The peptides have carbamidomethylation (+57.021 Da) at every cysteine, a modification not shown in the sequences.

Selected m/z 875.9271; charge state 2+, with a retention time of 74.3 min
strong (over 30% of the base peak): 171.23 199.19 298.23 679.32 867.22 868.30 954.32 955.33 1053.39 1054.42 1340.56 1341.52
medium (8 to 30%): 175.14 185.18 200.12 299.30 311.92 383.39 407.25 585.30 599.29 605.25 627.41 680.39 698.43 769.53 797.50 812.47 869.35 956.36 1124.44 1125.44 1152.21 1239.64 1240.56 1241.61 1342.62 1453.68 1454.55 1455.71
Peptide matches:
* VVVITDAVSGMGSECAR	99%
Calculated mass: 1749.8390 Da
Precursor error: +0.4 ppm
Cleavages seen: 9 of 16
Protein match: Dehydrogenase/reductase SDR family member 7C-A (dhrs7ca, A8E5C5)
Measured neutral mass: 1749.840 Da
Order not shown by the fragments: S9-M11, G12-A16
Fragment matches: 175.14 [y1] | 679.32 [y6] | 954.32 [y9] | 1053.39 [y10] | 1124.44 [y11] | 1239.64 [y12] | 1340.56 [y13] | 1453.68 [y14] | 199.19 [b2] | 298.23 [b3] | 627.41 [b6] | 698.43 [b7] | 797.50 [b8] | 605.25 [y5-NH3] | 171.23 [a2] | 383.39 [a4] | 599.29 [a6] | 769.53 [a8] | 955.33 [y9 13C] | 1454.55 [y14 13C]

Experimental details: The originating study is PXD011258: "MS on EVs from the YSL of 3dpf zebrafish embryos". The material is from Danio rerio. Recorded for this sample: material: extracellular vesicles. The protein sample was treated with trypsin for digestion. Precursors were fragmented using HCD; instrument: LTQ Orbitrap. MS2 resolution: low (0.5 m/z tolerance).